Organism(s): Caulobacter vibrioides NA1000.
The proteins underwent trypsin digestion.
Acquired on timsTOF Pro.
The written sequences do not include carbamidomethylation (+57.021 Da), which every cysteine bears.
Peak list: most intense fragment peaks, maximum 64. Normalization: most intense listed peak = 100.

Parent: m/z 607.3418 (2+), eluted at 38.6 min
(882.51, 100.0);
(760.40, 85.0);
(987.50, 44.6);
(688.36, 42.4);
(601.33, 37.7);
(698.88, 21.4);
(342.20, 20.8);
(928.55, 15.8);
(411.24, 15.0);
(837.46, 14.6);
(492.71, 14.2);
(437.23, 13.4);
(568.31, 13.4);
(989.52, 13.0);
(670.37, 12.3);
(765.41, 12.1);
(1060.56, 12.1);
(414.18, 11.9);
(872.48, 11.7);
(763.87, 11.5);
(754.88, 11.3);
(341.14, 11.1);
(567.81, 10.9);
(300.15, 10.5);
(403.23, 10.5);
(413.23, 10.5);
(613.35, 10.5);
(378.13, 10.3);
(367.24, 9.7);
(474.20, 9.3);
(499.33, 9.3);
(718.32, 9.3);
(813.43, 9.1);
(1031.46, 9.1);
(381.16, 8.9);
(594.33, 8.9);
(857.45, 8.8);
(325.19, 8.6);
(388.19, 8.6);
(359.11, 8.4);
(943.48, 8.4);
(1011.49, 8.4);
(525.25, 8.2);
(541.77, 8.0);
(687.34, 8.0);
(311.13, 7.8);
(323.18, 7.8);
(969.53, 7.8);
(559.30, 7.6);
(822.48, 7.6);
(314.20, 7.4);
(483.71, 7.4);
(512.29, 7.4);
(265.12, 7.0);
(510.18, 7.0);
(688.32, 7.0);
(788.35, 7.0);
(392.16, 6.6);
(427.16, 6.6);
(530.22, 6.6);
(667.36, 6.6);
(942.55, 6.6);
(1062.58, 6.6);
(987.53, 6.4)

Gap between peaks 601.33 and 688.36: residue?
Spacing 87.03 -> serine (S), residue mass 87.03.

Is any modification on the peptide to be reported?
Modifications to report: none.

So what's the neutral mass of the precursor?
1212.669 Da, obtained as 2 × (m/z − 1.00728).

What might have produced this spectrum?
LLDLASPTLDR (confidence 99%)

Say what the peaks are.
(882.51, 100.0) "?";
(760.40, 85.0) "?";
(987.50, 44.6) "y9";
(688.36, 42.4) "y6";
(601.33, 37.7) "y5";
(698.88, 21.4) "?";
(342.20, 20.8) "b3";
(928.55, 15.8) "?";
(411.24, 15.0) "?";
(837.46, 14.6) "?";
(492.71, 14.2) "?";
(437.23, 13.4) "?";
(568.31, 13.4) "?";
(989.52, 13.0) "?";
(670.37, 12.3) "?";
(765.41, 12.1) "?";
(1060.56, 12.1) "?";
(414.18, 11.9) "?";
(872.48, 11.7) "y8";
(763.87, 11.5) "?";
(754.88, 11.3) "?";
(341.14, 11.1) "?";
(567.81, 10.9) "?";
(300.15, 10.5) "?";
(403.23, 10.5) "y3";
(413.23, 10.5) "?";
(613.35, 10.5) "b6";
(378.13, 10.3) "?";
(367.24, 9.7) "?";
(474.20, 9.3) "?";
(499.33, 9.3) "?";
(718.32, 9.3) "?";
(813.43, 9.1) "?";
(1031.46, 9.1) "?";
(381.16, 8.9) "?";
(594.33, 8.9) "?";
(857.45, 8.8) "?";
(325.19, 8.6) "?";
(388.19, 8.6) "?";
(359.11, 8.4) "?";
(943.48, 8.4) "?";
(1011.49, 8.4) "?";
(525.25, 8.2) "?";
(541.77, 8.0) "?";
(687.34, 8.0) "?";
(311.13, 7.8) "?";
(323.18, 7.8) "?";
(969.53, 7.8) "?";
(559.30, 7.6) "?";
(822.48, 7.6) "?";
(314.20, 7.4) "?";
(483.71, 7.4) "?";
(512.29, 7.4) "?";
(265.12, 7.0) "?";
(510.18, 7.0) "?";
(688.32, 7.0) "?";
(788.35, 7.0) "?";
(392.16, 6.6) "?";
(427.16, 6.6) "?";
(530.22, 6.6) "?";
(667.36, 6.6) "?";
(942.55, 6.6) "?";
(1062.58, 6.6) "?";
(987.53, 6.4) "?"

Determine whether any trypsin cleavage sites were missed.
No missed sites.